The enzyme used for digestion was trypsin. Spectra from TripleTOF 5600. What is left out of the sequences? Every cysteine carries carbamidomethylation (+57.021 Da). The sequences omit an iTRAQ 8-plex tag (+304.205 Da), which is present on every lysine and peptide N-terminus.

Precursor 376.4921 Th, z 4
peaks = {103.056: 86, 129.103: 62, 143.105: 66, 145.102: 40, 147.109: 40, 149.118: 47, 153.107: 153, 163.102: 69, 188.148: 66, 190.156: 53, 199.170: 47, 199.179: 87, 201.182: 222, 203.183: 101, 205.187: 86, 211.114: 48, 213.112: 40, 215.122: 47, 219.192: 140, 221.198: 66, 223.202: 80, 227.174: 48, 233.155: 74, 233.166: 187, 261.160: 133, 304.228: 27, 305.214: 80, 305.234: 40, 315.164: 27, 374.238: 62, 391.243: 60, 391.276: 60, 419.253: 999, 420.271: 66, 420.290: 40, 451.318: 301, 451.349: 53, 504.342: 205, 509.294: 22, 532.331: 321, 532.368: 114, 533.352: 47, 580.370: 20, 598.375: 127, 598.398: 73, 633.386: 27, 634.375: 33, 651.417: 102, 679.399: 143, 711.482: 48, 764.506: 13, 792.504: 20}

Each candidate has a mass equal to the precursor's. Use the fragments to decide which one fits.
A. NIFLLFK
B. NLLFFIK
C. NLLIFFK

Select A (NIFLLFK). How many b and y ions does each candidate match? 7 for A, 5 for B and 4 for C.

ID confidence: firm
Fragment annotation: 199.179 is internal LL-CO; 227.174 is internal LL; 233.166 is internal IF-CO; 261.160 is internal IF; 305.214 is whole tag; 419.253 is b1; 451.318 is y1; 504.342 is a2; 532.331 is b2; 598.398 is y2; 651.417 is a3; 679.399 is b3; 711.482 is y3; 792.504 is b4